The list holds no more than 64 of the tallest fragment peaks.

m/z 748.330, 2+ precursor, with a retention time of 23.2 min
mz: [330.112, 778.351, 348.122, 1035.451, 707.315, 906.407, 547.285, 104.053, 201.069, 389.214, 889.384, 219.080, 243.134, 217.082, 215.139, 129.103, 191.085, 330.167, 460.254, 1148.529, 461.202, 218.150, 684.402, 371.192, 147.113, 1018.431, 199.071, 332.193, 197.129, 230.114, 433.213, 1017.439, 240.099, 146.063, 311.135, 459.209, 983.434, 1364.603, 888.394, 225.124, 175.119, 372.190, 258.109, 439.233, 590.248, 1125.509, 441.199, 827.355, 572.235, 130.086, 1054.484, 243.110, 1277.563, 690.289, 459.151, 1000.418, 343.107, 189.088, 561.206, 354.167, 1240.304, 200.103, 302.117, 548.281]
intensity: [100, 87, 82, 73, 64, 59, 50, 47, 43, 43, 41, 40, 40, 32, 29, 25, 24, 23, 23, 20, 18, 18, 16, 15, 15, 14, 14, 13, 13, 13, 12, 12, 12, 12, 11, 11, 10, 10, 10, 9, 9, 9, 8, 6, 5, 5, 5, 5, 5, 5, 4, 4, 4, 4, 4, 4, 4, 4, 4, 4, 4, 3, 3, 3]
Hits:
1. MSELEQAC(+57.02)SAGNAK | 99%
Modified residues: carbamidomethylation on C8
Intensity explained: 91%
Backbone bonds with an ion: 13 of 13
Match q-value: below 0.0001
Protein: Dipeptidyl-peptidase (MXAN_3774, Q1D5W7)
Residues: 163-176
Residues the ladder does not order: none
Explained peaks: immonium M at 104.05 | y1-H2O at 129.10 | y1-NH3 at 130.09 | y1 at 147.11 | int SE-CO at 189.09 | a2 at 191.09 | int SE-H2O at 199.07 | int QA at 200.10 | b2-H2O at 201.07 | int EL-CO at 215.14 | int SE at 217.08 | y2 at 218.15 | b2 at 219.08 | int EL-H2O at 225.12 | int EQ-CO at 230.11 | int EQ-H2O at 240.10 | int AGN at 243.11 | int EL at 243.13 | int EQ at 258.11 | b3-H2O at 330.11 | int SEL at 330.17 | y3 at 332.19 | b3 at 348.12 | int LEQ at 371.19 | y4-NH3 at 372.19 | y4 at 389.21 | a4 at 433.21 | int SELE at 459.21 | y5 at 460.25 | b4 at 461.20 | y6 at 547.29 | b5-H2O at 572.24 | b5 at 590.25 | y7-NH3 at 690.29 | y7 at 707.32 | y8 at 778.35 | y9-H2O at 888.39 | y9-NH3 at 889.38 | y9 at 906.41 | y10-H2O at 1017.44 | y10-NH3 at 1018.43 | y10 at 1035.45 | y11 at 1148.53 | y12 at 1277.56 | y13 at 1364.60

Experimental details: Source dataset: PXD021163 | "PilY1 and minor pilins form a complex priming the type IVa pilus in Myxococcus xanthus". Source species: Myxococcus xanthus DK 1622. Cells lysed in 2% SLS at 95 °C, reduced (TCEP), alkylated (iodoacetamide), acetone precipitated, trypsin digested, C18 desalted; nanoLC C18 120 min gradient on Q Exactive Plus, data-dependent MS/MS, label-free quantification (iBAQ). Sample details: strain: DK1622 derivative. Digestion: trypsin.